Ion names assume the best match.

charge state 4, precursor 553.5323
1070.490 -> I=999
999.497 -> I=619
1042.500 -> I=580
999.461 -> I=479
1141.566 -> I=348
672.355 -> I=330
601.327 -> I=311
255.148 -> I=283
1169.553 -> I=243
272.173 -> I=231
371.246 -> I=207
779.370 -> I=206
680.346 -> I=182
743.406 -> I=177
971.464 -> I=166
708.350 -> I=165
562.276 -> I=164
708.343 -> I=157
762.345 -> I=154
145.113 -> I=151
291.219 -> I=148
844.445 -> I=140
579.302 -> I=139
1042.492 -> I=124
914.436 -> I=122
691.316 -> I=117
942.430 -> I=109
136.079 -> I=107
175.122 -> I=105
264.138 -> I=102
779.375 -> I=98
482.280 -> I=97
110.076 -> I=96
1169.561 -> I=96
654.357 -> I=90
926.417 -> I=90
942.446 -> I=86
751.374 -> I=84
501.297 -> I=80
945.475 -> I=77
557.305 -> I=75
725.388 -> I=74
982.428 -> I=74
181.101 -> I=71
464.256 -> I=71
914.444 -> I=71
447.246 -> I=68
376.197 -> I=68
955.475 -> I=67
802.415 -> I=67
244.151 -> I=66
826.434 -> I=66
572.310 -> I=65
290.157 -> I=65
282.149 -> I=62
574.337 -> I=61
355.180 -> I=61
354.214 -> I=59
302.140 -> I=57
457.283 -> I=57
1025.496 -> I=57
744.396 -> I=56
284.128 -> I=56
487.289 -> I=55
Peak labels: 175.122 -> y1 +R; 272.173 -> y2 +P; 371.246 -> y3 +V; 601.327 -> y5 +TE; 672.355 -> y6 +A; 743.406 -> y7 +A; 844.445 -> y8 +T; 579.302 -> b3 +[+144.1021]-YRD; 290.157 -> b3^2; 708.343 -> b4 +E; 779.375 -> b5 +A; 942.446 -> b6 +Y; 999.461 -> b7 +G; 1070.490 -> b8 +A; 1169.561 -> b9 +V; 255.148 -> y2-NH3; 354.214 -> y3-NH3; 482.280 -> y4-H2O; 654.357 -> y6-H2O; 725.388 -> y7-H2O; 826.434 -> y8-H2O; 464.256 -> y9-H2O^2; 708.350 -> y14-NH3^2; 447.246 -> b2-NH3; 562.276 -> b3-NH3; 691.316 -> b4-NH3; 762.345 -> b5-NH3; 982.428 -> b7-NH3; 680.346 -> a4; 914.444 -> a6; 971.464 -> a7; 1042.500 -> a8
Suggested sequence: [+144.1021]-YRDEAYGAVPTTAATEVPR
Posterior probability: 0.99
Close rivals: none close
Mods: an iTRAQ 4-plex tag on the N-terminus
Chemical formula: C94[13C]3H151N26[15N]O32
Matched intensity: 62%
Neutral mass: 2210.100 Da

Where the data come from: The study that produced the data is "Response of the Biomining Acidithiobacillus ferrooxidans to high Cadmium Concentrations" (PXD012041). Sampled organism(s): Acidithiobacillus ferrooxidans ATCC 53993. Sample details: strain: ATCC 53993; material: cells; itraq mix: control (114), adapted to 100 mM CdSO4 (115), 60 min shock in 75 mM CdSO4 (116). Proteolysis was carried out with trypsin. MS instrument: TripleTOF 5600.